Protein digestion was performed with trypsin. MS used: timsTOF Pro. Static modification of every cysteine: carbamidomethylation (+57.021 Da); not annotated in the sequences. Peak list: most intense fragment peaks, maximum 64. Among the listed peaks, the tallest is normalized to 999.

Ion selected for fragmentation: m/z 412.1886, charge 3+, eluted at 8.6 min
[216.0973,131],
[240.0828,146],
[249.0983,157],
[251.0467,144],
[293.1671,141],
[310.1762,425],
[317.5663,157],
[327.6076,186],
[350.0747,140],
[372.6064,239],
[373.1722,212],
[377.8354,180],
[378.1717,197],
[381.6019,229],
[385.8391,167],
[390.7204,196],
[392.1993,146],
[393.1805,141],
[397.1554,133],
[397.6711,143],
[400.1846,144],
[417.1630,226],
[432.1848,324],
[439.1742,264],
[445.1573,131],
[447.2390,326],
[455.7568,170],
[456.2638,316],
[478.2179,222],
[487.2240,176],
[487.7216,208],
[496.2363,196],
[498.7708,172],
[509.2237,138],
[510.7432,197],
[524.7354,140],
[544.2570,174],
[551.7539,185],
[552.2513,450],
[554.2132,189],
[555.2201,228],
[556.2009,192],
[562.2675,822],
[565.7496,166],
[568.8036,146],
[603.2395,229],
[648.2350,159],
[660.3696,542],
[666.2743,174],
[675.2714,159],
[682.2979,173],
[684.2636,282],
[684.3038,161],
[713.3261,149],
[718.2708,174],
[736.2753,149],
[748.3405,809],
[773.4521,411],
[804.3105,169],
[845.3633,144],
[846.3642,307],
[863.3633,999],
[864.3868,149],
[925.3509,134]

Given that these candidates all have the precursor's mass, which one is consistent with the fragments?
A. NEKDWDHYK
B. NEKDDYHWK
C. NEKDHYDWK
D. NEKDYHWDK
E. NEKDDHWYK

The peptide is NEKDWDHYK (A). The counts of b and y ions that match are 8 for A, 5 for B, 5 for C, 5 for D and 6 for E.

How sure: 0.99
Peaks accounted for: 216.0973 -> a2, 310.1762 -> y2, 373.1722 -> internal-EKD, 432.1848 -> y6++, 439.1742 -> internal-WDH, 447.2390 -> y3, 487.2240 -> b4, 487.7216 -> y7-NH3++, 496.2363 -> y7++, 544.2570 -> y4-H2O, 551.7539 -> y8-H2O++, 552.2513 -> y8-NH3++, 562.2675 -> y4, 748.3405 -> y5, 845.3633 -> y6-H2O, 863.3633 -> y6